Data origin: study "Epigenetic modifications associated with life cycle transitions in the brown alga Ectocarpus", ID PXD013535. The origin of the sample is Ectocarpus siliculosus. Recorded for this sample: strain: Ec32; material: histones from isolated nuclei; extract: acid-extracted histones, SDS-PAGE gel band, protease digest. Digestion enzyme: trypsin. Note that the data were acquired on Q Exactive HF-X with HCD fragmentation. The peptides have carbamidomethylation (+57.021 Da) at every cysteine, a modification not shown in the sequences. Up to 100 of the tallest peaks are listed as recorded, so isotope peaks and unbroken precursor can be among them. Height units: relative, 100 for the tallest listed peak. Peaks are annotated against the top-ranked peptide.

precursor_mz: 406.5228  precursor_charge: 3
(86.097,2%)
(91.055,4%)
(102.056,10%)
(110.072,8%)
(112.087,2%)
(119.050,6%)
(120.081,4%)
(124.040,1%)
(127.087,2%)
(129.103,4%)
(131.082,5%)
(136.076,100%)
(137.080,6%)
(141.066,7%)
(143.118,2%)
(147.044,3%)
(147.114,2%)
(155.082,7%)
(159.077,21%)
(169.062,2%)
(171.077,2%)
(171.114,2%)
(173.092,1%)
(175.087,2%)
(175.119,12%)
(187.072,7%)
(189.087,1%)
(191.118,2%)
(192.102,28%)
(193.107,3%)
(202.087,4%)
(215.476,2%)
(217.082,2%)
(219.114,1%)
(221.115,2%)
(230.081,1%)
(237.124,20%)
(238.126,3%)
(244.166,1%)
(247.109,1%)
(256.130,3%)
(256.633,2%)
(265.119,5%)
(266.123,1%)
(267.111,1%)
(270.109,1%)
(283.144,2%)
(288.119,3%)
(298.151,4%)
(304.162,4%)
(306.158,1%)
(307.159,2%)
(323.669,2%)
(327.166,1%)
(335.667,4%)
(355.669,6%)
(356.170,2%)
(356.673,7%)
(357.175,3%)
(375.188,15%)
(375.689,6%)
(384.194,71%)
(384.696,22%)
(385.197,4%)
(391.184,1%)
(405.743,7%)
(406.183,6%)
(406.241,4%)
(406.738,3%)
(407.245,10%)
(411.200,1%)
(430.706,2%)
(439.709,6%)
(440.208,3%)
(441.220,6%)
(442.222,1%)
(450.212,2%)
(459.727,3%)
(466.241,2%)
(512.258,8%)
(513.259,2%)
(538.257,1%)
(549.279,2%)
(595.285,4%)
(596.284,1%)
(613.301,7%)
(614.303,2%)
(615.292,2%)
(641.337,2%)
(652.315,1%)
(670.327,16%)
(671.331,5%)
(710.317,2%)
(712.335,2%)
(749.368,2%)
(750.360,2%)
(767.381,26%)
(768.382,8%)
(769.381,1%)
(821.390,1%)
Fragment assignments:
y1 +R: 175.119
y2 +E: 304.162
y3 +H: 441.220
y3^2: 221.115
y4 +A: 512.258
y5 +T: 613.301
y5^2: 307.159
y6 +G: 670.327
y6^2: 335.667
y7 +P: 767.381
y7^2: 384.194
b2 +YT: 265.119
y5-H2O^2: 298.151
y6-H2O: 652.315
y7-H2O: 749.368
y7-NH3: 750.360
y7-H2O^2: 375.188
y8-H2O^2: 439.709
b2-H2O: 247.109
a2: 237.124
int. PG-CO: 127.087
int. TG-CO: 131.082
int. TG-H2O: 141.066
int. PG: 155.082
int. TG: 159.077
int. GE-H2O: 169.062
int. TA: 173.092
int. GE: 187.072
int. PGT: 256.130
int. HE: 267.111
int. TGE-H2O: 270.109
int. TGE: 288.119
int. PGTA: 327.166
imm. E: 102.056
imm. H: 110.072
imm. R-NH3: 112.087
imm. Y: 136.076
imm. Y iso1: 137.080
a2 iso1: 238.126
b2 iso1: 266.123
y7-H2O^2 iso1: 375.689
y7^2 iso1: 384.696
y7^2 iso2: 385.197
y8-H2O^2 iso1: 440.208
y3 iso1: 442.222
y4 iso1: 513.259
y5 iso1: 614.303
y6 iso1: 671.331
y7 iso1: 768.382
y7 iso2: 769.381
Shortlist: {"YTGEPGTAHER": "99%"}
Formula: C51H76N16O19; Calculated monoisotopic mass: 1216.5473 Da; Precursor mass error: -0.6 ppm; Matched intensity: 74%; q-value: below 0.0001; Source protein: nucleoside-diphosphate kinase (Esi_0101_0041, D7FGR6); Protein positions: 79-89; Species: Ectocarpus siliculosus; Order taken from the database: Y1-T2, G3-E4